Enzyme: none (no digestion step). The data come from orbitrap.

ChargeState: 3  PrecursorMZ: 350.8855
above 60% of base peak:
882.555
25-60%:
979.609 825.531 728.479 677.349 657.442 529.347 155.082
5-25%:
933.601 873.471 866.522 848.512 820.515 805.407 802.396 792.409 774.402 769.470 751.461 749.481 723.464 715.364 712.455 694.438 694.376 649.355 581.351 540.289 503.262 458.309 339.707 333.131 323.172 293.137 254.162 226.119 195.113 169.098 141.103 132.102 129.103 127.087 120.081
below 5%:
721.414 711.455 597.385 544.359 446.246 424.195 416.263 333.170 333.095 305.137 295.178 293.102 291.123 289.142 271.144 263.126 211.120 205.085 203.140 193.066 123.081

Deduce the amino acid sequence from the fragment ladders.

Taking the precursor at m/z 350.8855 with its charge of 3+, we get a neutral mass of 1049.635 Da.

y series read C-terminus first; origin at water plus a proton (19.018):
y1 132.102: +113.084 = L/I
y2 203.140: +71.038 = A
y4 458.309: +255.169 = a gap that fits R + V (order open)
y5 529.347: +71.038 = A
y6 657.442: +128.095 = K
y7 728.479: +71.037 = A
y8 825.531: +97.052 = P
y9 882.555: +57.024 = G
y10 979.609: +97.054 = P
Remaining mass between the last y ion and MH+: 71.03 = A

In the b series, reading runs from the N-terminus and begins at a proton (1.007):
b2 169.098: +168.091 = a gap that fits A + P (order open)
b3 226.119: +57.021 = G
b4 323.172: +97.053 = P
b? 848.512: +525.340 = an unassigned stretch
MH+ minus water minus the last b ion: 184.12 = a gap that fits A + L/I (order open)

Sequence with mass gaps: APGPAKA[255.169]AL. Leu and Ile weigh the same, so both are written L.

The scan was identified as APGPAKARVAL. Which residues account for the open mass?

255.169 Da is RV, whose residues add up to 255.170.
Total: 1049.635 Da calculated, 1049.635 Da from the precursor.

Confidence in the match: firm
Peaks accounted for: y9 at 882.555; y8 at 825.531; y7 at 728.479; y6 at 657.442; y5 at 529.347; y10 at 979.609; internal PG at 155.082; internal PG-CO at 127.087; y1 at 132.102; a9 at 820.515; a2 at 141.103; b9 at 848.512; y4 at 458.309; b3 at 226.119; b2 at 169.098; b4 at 323.172; a4 at 295.178; y7-NH3 at 711.455; y2 at 203.140